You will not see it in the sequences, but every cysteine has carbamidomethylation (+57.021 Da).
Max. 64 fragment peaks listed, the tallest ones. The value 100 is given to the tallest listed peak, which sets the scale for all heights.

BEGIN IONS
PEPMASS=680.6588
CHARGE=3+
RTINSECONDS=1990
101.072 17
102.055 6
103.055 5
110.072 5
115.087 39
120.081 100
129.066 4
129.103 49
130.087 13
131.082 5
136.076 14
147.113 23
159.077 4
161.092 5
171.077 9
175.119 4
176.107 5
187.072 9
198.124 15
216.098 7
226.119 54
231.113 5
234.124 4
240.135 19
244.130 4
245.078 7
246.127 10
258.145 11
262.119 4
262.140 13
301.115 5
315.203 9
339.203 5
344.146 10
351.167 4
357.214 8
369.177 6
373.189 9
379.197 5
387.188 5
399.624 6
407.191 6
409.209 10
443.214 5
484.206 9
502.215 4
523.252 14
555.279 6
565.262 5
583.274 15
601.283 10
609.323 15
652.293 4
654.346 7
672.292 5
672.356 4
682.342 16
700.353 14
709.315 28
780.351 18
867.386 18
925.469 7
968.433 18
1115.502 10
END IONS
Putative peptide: EKEDVVPQFTSAGENFDK
Reliability: 0.99
Modified residues: none
Elemental formula: C89H134N22O33
Mass error: +3.0 ppm
Intensity explained: 78%
Bonds covered: 15 of 17
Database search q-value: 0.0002
Species: Equus caballus
Observed mass: 2038.955 Da
Order not fixed by the main ion series: E1-K2, P7-Q8
Peak identities: 101.07 -> imm Q; 102.06 -> a1; 120.08 -> imm F; 129.07 -> internal AG; 129.10 -> y1-H2O; 130.09 -> y1-NH3; 131.08 -> internal SA-CO; 147.11 -> y1; 159.08 -> internal SA; 187.07 -> internal GE; 198.12 -> internal PQ-CO; 216.10 -> internal SAG; 226.12 -> internal PQ; 234.12 -> internal NF-CO; 240.14 -> b2-H2O; 244.13 -> y2-H2O; 245.08 -> internal ED; 258.15 -> b2; 262.12 -> internal NF; 262.14 -> y2; 301.12 -> internal GEN; 344.15 -> internal EDV; 369.18 -> b3-H2O; 373.19 -> internal PQF; 387.19 -> b3; 407.19 -> internal FTSA; 409.21 -> y3; 443.21 -> internal EDVV; 484.21 -> b4-H2O; 502.22 -> b4; 523.25 -> y4; 583.27 -> b5-H2O; 601.28 -> b5; 652.29 -> y5; 672.36 -> a6; 682.34 -> b6-H2O; 700.35 -> b6; 709.32 -> y6; 780.35 -> y7; 867.39 -> y8; 925.47 -> b8; 968.43 -> y9; 1115.50 -> y10

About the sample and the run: Species of origin: Equus caballus. Sample details: material: synovial fluid; extract: native (no depletion). enzyme=trypsin. Acquired on Q Exactive.